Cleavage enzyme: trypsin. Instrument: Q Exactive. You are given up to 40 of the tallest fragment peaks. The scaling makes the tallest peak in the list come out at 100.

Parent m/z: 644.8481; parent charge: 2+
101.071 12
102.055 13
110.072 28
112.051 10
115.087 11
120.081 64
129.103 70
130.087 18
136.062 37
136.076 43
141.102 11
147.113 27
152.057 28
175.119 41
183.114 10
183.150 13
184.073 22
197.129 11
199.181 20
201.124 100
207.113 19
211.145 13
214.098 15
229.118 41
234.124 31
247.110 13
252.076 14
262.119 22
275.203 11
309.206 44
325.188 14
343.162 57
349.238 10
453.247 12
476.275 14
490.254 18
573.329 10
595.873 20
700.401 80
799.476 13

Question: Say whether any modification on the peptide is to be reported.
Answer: Nope.

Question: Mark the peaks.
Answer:
147.113  y1
700.401  y6
799.476  y7
229.118  b2
343.162  b3
129.103  y1-H2O
130.087  y1-NH3
201.124  a2
325.188  internal-PLN
453.247  internal-PLNQ
101.071  imm Q
120.081  imm F

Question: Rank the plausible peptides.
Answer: DINFVPLNQTK (very high, 99%)

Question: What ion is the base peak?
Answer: The peak at m/z 201.124 is assigned to a2, which represents the first 2 residues (DI), charge 1+, minus CO.